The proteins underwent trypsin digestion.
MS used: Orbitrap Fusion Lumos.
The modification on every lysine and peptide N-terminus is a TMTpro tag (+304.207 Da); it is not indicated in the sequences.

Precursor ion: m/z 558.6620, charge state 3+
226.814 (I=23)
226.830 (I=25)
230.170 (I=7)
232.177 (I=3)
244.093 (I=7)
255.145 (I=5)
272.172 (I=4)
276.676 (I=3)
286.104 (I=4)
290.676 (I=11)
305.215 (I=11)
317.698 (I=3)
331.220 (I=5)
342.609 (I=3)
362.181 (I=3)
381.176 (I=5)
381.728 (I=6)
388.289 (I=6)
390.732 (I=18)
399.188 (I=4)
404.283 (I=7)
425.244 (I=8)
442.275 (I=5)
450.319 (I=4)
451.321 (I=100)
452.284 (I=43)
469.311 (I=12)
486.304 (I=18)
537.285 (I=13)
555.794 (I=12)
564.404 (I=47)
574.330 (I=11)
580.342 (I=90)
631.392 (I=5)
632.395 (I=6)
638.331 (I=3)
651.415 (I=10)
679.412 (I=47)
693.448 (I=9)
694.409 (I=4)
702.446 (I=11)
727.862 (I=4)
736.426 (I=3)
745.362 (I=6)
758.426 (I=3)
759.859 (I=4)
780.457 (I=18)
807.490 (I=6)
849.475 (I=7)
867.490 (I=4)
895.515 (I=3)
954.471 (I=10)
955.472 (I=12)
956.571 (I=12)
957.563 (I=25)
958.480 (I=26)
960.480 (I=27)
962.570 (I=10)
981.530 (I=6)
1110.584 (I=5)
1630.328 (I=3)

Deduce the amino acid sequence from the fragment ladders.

In neutral form, the 3+ precursor at m/z 558.6620 has a mass of 1672.964 Da.

The y ladder begins at 19.018 (water plus a proton) and is read from the C-terminus:
y1 451.321: +432.303 = K(+304.21)
y2 564.404: +113.083 = L/I
y3 693.448: +129.044 = E
y4 807.490: +114.042 = N
Last y ion to whole peptide (MH+): 866.48 = an unread stretch

b ions: N-terminus first, starting mass one proton (1.007):
b1 452.284: +451.277 = F with the terminal +304.21
b2 580.342: +128.058 = Q
b3 679.412: +99.070 = V
b4 780.457: +101.045 = T
b5 867.490: +87.033 = S
b6 981.530: +114.040 = N
b7 1110.584: +129.054 = E
Taking water and the last b ion from MH+ leaves 545.38 = a gap that may be K(+304.21) + L/I (this step gives no order)

matched_peptide = FQVTSNEIK; calculated_mass = 1672.965 Da. The masses do not tell L from I, so that choice is not read from the ladders.

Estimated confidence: very high
Assigned peaks: y1 at 451.321, y2 at 564.404, y3 at 693.448, y4 at 807.490, b1 at 452.284, b2 at 580.342, b3 at 679.412, b4 at 780.457, b5 at 867.490, b6 at 981.530, b7 at 1110.584, b5-H2O at 849.475, a3 at 651.415, int NE at 244.093, tag ion at 305.215